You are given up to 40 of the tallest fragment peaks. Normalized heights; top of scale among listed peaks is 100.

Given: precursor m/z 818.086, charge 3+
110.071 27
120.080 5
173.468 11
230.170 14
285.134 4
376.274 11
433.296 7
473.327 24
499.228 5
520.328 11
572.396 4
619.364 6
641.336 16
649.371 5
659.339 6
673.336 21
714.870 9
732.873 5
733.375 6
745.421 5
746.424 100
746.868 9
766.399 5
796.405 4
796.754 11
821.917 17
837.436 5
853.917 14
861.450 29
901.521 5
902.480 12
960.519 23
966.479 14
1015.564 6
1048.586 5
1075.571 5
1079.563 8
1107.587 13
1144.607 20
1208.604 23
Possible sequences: {"(+229.16)-EFLM(+15.99)AEIEHFVDPESGK(+229.16)": "firm"}
Modifications: a TMT 6/10/11-plex tag on the N-terminus, oxidation on M4 and a TMT 6/10/11-plex tag on K17 | Matched intensity: 78% | Bonds covered: 14 of 16 | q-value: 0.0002
Annotated peaks:
746.424 → y5
861.450 → y6
110.071 → imm(H)
960.519 → y7
1208.604 → b8
673.336 → b9(2+)
1144.607 → b8-CH4SO
966.479 → b6
853.917 → b12(2+)
230.170 → cleaved tag
1107.587 → y8
902.480 → b6-CH4SO
376.274 → y1
520.328 → y3
796.754 → parent-CH4SO(3+)
746.868 → b10(2+)
1079.563 → b7
433.296 → y2
619.364 → b3
1015.564 → b7-CH4SO
499.228 → int(HFVD)
766.399 → b4
837.436 → b5
120.080 → imm(F)
649.371 → y4
796.405 → b11(2+)
285.134 → int(HF)

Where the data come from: The sample derives from Thermochaetoides thermophila. Sample conditions: strain: CGMCC 3.17990; material: mycelium; medium: CCM medium; time: 3 days growth; temperature: 30, 50 and 55 °C mixed in one TMT set; fraction: 9. The proteins underwent trypsin digestion. Acquired on Q Exactive Plus with HCD.